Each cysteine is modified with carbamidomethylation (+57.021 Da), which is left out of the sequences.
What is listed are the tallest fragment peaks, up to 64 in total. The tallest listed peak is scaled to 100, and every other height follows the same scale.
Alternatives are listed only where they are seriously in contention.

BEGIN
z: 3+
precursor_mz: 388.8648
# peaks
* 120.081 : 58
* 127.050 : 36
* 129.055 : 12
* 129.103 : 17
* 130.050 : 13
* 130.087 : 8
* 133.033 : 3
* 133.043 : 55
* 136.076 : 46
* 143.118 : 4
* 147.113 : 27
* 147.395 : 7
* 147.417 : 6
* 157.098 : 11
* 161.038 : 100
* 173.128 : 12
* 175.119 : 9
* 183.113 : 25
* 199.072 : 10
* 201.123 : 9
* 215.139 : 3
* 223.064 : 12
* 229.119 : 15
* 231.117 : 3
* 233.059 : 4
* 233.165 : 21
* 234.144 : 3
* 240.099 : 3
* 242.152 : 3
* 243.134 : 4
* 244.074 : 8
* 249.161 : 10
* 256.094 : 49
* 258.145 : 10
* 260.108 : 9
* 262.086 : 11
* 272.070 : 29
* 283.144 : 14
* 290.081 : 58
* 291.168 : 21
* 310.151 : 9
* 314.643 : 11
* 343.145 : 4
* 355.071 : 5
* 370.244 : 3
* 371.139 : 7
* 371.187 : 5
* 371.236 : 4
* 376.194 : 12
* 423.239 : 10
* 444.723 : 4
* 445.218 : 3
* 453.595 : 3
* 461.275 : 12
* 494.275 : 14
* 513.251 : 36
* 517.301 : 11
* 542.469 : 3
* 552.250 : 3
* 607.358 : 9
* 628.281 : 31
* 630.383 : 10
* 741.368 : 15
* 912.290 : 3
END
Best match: LYFIDHNSR
Conf.: 99%
Mods: none
Elemental formula: C53H77N15O15
Calculated mass: 1163.5724 Da
Intensity explained: 24%
Backbone bonds with an ion: 6 of 8
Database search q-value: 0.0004
Measured neutral mass: 1163.573 Da
Annotated peaks: 120.081 -> immonium F, 136.076 -> immonium Y, 175.119 -> y1, 249.161 -> a2, 314.643 -> y5++, 371.187 -> y6++, 376.194 -> y3, 444.723 -> y7++, 513.251 -> y4, 628.281 -> y5, 741.368 -> y6

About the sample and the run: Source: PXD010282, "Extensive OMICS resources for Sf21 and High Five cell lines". The study's record names Spodoptera frugiperda and Trichoplusia ni. Sample conditions: strain: High Five; material: cells; extract: tryptic peptides, high pH reversed-phase prefractionated; method: MaxQuant Andromeda peak list, HCD FTMS. Proteolysis: trypsin. Fragments with a clear isotope pattern were recalculated as singly charged ions.